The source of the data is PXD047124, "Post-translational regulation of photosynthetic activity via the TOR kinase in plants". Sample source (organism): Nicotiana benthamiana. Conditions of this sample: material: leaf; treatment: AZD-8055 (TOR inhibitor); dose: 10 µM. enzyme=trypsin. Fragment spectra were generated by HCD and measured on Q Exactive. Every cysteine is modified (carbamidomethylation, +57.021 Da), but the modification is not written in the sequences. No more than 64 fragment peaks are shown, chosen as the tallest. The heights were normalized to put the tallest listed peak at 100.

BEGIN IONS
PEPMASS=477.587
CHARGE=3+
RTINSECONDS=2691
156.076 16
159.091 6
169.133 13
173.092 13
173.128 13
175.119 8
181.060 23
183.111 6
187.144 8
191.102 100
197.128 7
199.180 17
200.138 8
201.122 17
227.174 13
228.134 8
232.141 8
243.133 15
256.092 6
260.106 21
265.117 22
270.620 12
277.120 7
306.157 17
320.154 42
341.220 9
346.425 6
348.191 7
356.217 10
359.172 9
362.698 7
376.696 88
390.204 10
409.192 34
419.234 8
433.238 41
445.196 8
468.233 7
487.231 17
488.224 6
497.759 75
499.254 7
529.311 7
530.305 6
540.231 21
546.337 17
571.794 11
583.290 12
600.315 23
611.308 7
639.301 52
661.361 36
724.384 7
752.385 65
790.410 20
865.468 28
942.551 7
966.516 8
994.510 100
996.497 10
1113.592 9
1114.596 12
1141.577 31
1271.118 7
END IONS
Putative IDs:
- RDHMVLLEFVTA (0.99)
Elemental formula: C64H103N17O18S | Theoretical neutral mass: 1429.7388 Da | Intensity explained: 64% | Bonds covered: 8 of 11 | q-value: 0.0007 | Termini: one end was not made by the enzyme | Residues the ladder does not order: R1-H3, T11-A12
Peak assignments: 173.092 y2-H2O+, 173.128 internal VT-CO, 183.111 internal VT-H2O, 191.102 y2+, 199.180 internal LL-CO, 201.122 internal VT, 227.174 internal LL, 243.133 internal LE, 270.620 b4++, 320.154 b5++, 348.191 internal FVT, 356.217 internal LLE, 376.696 b6++, 409.192 b3+, 433.238 b7++, 497.759 b8++, 540.231 b4+, 611.308 a5+, 639.301 b5+, 752.385 b6+, 865.468 b7+, 966.516 a8+, 994.510 b8+, 1141.577 b9+